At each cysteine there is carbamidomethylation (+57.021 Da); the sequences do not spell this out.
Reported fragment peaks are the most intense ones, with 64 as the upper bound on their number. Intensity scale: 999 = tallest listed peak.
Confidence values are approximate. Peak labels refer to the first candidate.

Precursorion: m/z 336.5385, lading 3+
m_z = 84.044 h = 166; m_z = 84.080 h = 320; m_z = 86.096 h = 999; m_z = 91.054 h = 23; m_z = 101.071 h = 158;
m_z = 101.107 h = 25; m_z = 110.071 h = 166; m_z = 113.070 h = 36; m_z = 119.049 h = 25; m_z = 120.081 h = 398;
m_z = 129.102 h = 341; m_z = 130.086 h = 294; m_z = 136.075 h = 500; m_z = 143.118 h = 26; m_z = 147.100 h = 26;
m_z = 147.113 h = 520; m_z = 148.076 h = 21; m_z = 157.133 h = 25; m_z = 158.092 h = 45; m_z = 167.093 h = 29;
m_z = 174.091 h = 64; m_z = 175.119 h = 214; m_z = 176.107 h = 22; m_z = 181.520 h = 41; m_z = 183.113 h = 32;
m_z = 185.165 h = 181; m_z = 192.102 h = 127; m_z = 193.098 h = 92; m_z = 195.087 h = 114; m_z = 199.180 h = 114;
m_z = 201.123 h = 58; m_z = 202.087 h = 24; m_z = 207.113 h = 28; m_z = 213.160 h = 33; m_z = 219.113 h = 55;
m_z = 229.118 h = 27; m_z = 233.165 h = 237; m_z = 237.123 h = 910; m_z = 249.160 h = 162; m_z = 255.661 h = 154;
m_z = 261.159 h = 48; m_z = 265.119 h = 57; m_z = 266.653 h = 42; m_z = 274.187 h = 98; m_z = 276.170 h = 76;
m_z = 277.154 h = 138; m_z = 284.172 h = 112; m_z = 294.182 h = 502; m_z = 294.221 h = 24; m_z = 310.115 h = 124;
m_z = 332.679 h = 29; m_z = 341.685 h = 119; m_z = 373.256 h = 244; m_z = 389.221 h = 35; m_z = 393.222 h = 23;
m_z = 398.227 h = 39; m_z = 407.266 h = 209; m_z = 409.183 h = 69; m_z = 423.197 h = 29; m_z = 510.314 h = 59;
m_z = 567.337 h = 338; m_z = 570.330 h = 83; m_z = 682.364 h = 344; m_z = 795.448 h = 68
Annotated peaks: 86.096: imm. L/I, 110.071: imm. H, 158.092: y1-NH3, 175.119: y1, 185.165: a2, 213.160: b2, 255.661: y4++, 274.187: y2, 284.172: y5++, 310.115: int. DGH, 332.679: y6-H2O++, 341.685: y6++, 373.256: y3, 389.221: y7-H2O++, 393.222: int. GHVV, 398.227: y7++, 409.183: int. DGHV, 423.197: int. LDGH, 510.314: y4, 567.337: y5, 682.364: y6, 795.448: y7
Match: VLLDGHVVR [0.99]
Molecular formula: C45H78N14O12 | Calculated monoisotopic mass: 1006.5924 Da | Error: +1.3 ppm | Intensity explained: 36% | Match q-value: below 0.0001 | Species: Toxoplasma gondii

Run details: The specimen is from Toxoplasma gondii ME49. Sample conditions: strain: ME49; extract: in-gel tryptic digest. The peptides come from proteins digested with trypsin. These spectra were measured on Orbitrap Eclipse.